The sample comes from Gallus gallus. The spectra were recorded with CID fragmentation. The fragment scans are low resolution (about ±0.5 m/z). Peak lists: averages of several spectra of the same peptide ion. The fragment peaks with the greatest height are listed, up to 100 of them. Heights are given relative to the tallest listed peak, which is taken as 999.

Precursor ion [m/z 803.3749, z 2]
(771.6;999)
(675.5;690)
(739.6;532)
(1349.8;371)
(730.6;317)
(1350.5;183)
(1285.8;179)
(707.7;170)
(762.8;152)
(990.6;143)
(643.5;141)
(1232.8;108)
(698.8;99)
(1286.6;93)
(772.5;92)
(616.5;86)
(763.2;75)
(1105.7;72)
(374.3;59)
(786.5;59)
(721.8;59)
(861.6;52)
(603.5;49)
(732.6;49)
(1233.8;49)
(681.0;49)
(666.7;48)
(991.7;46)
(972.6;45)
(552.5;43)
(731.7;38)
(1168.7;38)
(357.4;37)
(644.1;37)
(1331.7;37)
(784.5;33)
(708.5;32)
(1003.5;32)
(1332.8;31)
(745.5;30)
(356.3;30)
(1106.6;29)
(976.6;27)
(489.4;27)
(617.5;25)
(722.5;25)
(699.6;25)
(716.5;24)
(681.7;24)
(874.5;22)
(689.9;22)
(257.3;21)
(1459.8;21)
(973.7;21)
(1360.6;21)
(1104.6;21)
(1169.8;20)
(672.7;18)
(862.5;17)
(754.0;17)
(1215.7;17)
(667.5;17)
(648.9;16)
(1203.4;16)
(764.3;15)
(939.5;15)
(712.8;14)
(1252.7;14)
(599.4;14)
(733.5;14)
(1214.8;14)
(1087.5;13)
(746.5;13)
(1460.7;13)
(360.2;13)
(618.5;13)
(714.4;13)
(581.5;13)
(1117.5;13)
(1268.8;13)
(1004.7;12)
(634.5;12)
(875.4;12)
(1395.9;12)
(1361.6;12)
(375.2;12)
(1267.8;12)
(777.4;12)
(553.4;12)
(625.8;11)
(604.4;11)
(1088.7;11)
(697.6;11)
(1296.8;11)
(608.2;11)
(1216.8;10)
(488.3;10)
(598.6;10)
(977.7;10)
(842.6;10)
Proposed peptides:
#1 KKPM(+15.99)DEEENDQVK (99%)
PTMs: oxidation on M4 | Share of listed intensity explained: 47% | Cleavages seen: 10 of 12 | Protein's organism: Gallus gallus | Residues whose order the peaks leave open: P3-M4, V12-K13
Peak annotations:
* 374.3 = y3
* 489.4 = y4
* 603.5 = y5
* 732.6 = y6
* 861.6 = y7
* 990.6 = y8
* 1105.7 = y9
* 1349.8 = y11
* 675.5 = y11^2+
* 739.6 = y12^2+
* 257.3 = b2
* 616.5 = b5
* 745.5 = b6
* 874.5 = b7
* 1003.5 = b8
* 1232.8 = b10
* 1360.6 = b11
* 357.4 = y3-NH3
* 972.6 = y8-H2O
* 1331.7 = y11-H2O
* 730.6 = b12^2+ or y12-H2O^2+
* 375.2 = y3 iso1
* 604.4 = y5 iso1
* 617.5 = b5 iso1
* 733.5 = y6 iso1
* 746.5 = b6 iso1
* 862.5 = y7 iso1
* 875.4 = b7 iso1
* 991.7 = y8 iso1
* 1106.6 = y9 iso1
* 1233.8 = b10 iso1
* 1361.6 = b11 iso1